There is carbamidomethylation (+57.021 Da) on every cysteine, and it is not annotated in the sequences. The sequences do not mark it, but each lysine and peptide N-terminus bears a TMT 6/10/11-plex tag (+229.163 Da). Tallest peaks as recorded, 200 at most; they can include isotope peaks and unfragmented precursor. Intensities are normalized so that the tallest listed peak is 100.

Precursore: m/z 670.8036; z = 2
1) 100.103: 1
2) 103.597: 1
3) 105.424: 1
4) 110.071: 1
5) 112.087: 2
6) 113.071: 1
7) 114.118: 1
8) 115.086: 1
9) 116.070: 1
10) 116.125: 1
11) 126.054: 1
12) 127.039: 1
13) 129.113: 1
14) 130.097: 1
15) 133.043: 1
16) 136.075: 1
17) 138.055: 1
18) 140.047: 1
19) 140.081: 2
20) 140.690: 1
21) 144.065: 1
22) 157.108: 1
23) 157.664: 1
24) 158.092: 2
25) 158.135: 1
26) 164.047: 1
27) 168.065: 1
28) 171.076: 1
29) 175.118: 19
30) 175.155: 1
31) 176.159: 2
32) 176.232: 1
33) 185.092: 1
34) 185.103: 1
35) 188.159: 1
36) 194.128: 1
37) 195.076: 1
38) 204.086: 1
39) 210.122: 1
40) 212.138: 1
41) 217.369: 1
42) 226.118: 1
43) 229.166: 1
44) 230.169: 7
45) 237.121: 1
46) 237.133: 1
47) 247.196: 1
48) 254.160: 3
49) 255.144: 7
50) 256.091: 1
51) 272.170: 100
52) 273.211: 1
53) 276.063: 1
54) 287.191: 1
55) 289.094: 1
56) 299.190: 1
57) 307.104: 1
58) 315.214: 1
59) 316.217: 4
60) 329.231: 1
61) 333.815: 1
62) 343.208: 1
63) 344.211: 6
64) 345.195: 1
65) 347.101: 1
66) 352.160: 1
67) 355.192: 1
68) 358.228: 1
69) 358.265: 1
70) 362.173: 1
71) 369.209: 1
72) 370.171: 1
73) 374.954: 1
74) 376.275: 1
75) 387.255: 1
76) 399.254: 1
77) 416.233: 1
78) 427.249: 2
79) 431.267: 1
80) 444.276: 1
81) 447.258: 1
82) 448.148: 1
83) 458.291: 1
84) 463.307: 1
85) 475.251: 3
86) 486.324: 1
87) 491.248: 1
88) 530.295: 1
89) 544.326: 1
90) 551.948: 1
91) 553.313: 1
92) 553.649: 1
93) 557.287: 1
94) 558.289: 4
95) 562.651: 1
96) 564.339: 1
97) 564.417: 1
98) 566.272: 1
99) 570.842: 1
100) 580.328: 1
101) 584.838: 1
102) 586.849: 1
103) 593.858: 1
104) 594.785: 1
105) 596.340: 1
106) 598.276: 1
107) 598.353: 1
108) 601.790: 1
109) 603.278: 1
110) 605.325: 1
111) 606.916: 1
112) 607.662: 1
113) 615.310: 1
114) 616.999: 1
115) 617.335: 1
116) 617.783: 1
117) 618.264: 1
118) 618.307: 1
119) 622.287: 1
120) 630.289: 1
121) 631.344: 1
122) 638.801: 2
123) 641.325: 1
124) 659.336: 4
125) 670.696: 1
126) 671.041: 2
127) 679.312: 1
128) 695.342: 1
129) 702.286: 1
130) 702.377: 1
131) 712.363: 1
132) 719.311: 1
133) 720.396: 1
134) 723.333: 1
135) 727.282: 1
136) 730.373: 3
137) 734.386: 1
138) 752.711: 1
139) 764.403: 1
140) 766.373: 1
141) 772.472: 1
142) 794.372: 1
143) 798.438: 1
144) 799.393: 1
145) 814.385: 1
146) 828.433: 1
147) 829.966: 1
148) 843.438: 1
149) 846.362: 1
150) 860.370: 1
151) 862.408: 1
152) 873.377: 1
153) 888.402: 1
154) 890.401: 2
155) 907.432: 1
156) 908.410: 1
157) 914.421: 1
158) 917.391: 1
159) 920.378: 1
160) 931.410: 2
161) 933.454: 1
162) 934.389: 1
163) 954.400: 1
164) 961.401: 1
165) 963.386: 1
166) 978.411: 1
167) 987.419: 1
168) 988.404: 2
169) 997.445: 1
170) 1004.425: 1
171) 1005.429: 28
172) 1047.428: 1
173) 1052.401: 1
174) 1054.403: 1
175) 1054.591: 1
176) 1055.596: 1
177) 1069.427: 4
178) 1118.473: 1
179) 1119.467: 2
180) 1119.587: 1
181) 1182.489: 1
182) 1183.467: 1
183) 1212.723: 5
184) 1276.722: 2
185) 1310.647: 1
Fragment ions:
112.087 imm R-NH3
129.113 imm R
133.043 imm C(cam)
157.108 y1-H2O
158.092 y1-NH3
175.118 y1
230.169 intact tag
254.160 y2-H2O
255.144 y2-NH3
272.170 y2
276.063 int CD
316.217 a1
344.211 b1
347.101 int ACD
370.171 y3-NH3
447.258 a2
448.148 int TACD
475.251 b2
558.289 b3-CH4SO
618.264 y5
622.287 b3
638.801 prec-CH4SO++
659.336 b4-CH4SO
695.342 a4
702.286 y6-NH3
719.311 y6
723.333 b4
730.373 b5-CH4SO
766.373 a5
794.372 b5
890.401 b6-CH4SO
954.400 b6
1005.429 b7-CH4SO
1052.401 b7-NH3
1069.427 b7
Putative peptide: NMM(+15.99)TACDPR (confidence 0.95)
Mods: oxidation on M3; Elemental formula: C49[13C]4H90N15[15N]O18S3; Share of listed intensity explained: 76%; Cleavages seen: 8 of 8; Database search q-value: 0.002; Observed mass: 1339.593 Da; Order not fixed by the main ion series: none

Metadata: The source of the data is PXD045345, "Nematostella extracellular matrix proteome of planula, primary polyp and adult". Sampled organism(s): Nematostella vectensis. Conditions of this sample: material: decellularized mesoglea (extracellular matrix). The peptides come from proteins digested with trypsin. These spectra were measured on Q Exactive.